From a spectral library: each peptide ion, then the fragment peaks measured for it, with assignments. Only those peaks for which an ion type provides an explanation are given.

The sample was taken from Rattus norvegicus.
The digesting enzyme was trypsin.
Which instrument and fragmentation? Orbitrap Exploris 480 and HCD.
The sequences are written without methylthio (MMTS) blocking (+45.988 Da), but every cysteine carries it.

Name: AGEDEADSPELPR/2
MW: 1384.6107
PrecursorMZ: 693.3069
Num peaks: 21
129.066 307 b2+
175.119 89 y1+
187.071 184 internal-GE
201.087 141 internal-EA
227.065 100 internal-ED-H2O
230.113 397 a3+
245.077 327 internal-ED
258.109 221 b3+
272.172 604 y2+
302.098 198 internal-GED
316.111 146 internal-DEA
373.135 314 b4+
385.255 174 y3+
484.166 118 b5-H2O+
502.177 127 b5+
611.351 860 y5+
698.382 996 y6+
813.409 999 y7+
884.446 993 y8+
1013.491 413 y9+
1128.517 529 y10+
Confidence in the match: fairly confident

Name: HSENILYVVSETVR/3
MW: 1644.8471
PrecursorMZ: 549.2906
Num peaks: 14
136.076 949 immonium Y
175.119 395 y1+
347.678 204 b6++
468.182 253 b4+
504.276 221 y4+
553.272 134 a5+
581.268 914 b5+
591.310 949 y5+
690.377 999 y6+
694.352 695 b6+
789.448 456 y7+
857.413 496 b7+
952.509 534 y8+
956.486 193 b8+
Confidence in the match: confident

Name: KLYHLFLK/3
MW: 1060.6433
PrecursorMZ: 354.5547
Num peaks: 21
110.071 869 immonium H
120.081 999 immonium F
129.102 919 y1-H2O+
130.086 652 y1-NH3+
136.075 539 immonium Y
147.113 885 y1+
260.196 389 y2+
263.145 166 b4-NH3++
319.686 110 b5-NH3++
329.208 370 y5++
348.880 554 precursor-NH3+++
407.264 409 y3+
410.740 275 y6++
414.213 231 internal-LYH
467.281 334 y7++
520.352 288 y4+
525.284 280 b4-NH3+
542.310 301 b4+
638.365 123 b5-NH3+
657.412 314 y5+
820.475 156 y6+
Confidence in the match: confident

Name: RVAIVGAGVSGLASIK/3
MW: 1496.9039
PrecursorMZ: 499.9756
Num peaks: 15
120.081 999 b2-NH3++
129.102 89 y1-H2O+
130.086 34 y1-NH3+
147.113 91 y1+
298.698 20 b6++
334.216 21 b7++
440.300 56 b4+
539.366 40 b5+
596.388 97 b6+
667.431 39 b7+
675.404 178 y7+
724.445 205 b8+
774.471 22 y8+
831.491 42 y9+
959.552 23 y11+
Confidence in the match: confident

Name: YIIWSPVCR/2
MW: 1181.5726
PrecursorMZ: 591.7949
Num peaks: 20
136.076 475 immonium Y
159.092 84 immonium W
175.120 65 y1+
249.160 975 a2+
272.175 76 internal-IW-CO
277.154 657 b2+
295.132 25 y5-H2O++
300.170 97 internal-IW
324.117 19 y2+
387.204 25 internal-IWS
388.667 23 y6-NH3++
390.239 62 b3+
503.213 44 y4-NH3+
520.237 257 y4+
576.320 25 b4+
607.269 667 y5+
775.337 25 y6-H2O+
793.348 999 y6+
906.432 988 y7+
1019.524 54 y8+
Confidence in the match: confident